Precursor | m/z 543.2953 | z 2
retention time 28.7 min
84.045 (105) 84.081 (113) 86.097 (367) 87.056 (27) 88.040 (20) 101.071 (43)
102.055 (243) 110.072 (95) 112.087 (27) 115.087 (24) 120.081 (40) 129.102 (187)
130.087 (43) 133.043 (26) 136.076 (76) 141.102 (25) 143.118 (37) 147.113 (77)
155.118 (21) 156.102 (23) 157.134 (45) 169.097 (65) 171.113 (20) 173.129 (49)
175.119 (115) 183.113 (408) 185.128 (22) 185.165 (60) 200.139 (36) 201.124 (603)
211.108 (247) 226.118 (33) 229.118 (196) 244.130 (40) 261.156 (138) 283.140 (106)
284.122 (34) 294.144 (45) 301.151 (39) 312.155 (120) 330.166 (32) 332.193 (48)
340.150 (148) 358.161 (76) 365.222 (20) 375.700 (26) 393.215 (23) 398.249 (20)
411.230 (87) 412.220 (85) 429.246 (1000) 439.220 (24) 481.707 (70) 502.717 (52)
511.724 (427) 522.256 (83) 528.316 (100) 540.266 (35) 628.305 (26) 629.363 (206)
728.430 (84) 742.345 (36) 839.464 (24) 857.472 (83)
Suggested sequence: EVEVTVPANK
Probability: 99%
Modifications: none
Theoretical neutral mass: 1084.5764 Da
Share of listed intensity explained: 61%
Precursor neutral mass: 1084.576 Da
Fragment matches:
immonium E-H2O: 84.045
immonium K-NH3: 84.081
immonium N: 87.056
a1: 102.055
y1-H2O: 129.102
y1-NH3: 130.087
internal PA-CO: 141.102
y1: 147.113
internal PA: 169.097
a2: 201.124
b2-H2O: 211.108
b2: 229.118
y2-NH3: 244.130
y2: 261.156
internal PAN: 283.140
a3: 330.166
y3: 332.193
b3-H2O: 340.150
b3: 358.161
y4-NH3: 412.220
y4: 429.246
b4-H2O: 439.220
y5: 528.316
b5-H2O: 540.266
y6: 629.363
y7: 728.430
y8-H2O: 839.464
y8: 857.472

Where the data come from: Sample origin: Moorella thermoacetica ATCC 39073. Experimental condition: strain: ATCC 39073; material: spores; treatment: sporulation at 55 °C; medium: meat liver agar; extract: total spore protein extract. The enzyme used for digestion was trypsin. Instrument: Exactive Plus (fragmentation by HCD).